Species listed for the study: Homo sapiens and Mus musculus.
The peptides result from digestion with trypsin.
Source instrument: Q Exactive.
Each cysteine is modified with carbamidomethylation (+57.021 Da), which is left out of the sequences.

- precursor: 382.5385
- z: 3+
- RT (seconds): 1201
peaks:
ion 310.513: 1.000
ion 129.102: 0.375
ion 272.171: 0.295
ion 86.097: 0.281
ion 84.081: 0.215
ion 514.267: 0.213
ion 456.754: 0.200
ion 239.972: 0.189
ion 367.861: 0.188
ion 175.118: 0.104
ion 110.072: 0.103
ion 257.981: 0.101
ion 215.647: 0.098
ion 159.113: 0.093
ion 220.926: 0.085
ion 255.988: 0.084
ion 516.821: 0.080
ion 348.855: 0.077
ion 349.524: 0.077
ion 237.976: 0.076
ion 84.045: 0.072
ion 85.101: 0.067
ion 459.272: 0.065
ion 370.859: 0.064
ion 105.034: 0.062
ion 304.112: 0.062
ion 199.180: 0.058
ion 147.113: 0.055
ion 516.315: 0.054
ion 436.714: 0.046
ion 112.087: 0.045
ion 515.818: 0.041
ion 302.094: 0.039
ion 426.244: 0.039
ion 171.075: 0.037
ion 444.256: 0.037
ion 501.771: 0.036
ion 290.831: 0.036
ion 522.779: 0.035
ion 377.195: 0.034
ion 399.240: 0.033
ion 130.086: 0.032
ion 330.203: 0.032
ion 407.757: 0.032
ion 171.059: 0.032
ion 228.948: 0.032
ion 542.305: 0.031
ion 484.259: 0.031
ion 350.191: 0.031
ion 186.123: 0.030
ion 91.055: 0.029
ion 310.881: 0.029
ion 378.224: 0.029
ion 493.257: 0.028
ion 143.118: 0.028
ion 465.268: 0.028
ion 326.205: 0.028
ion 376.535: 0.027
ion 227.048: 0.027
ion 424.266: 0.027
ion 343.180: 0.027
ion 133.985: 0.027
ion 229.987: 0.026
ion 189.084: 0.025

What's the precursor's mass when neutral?
(m/z − 1.00728) × 3 = 1144.594 Da.

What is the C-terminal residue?
R, that is, arginine.

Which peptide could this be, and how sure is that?
TDDRVERVR [confident, 99%]

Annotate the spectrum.
175.118 y(1), 215.647 y(3)++, 407.757 y(6)++, 272.171 y(6)+++, 465.268 y(7)++, 310.513 y(7)+++, 522.779 y(8)++, 348.855 y(8)+++, 436.714 b(7)++, 542.305 y(4)-NH3, 399.240 y(6)-NH3++, 456.754 y(7)-NH3++, 514.267 y(8)-NH3++, 189.084 a(2), 304.112 a(3), 376.535 precursor-H2O+++, 84.045 immonium E-H2O, 112.087 immonium R-NH3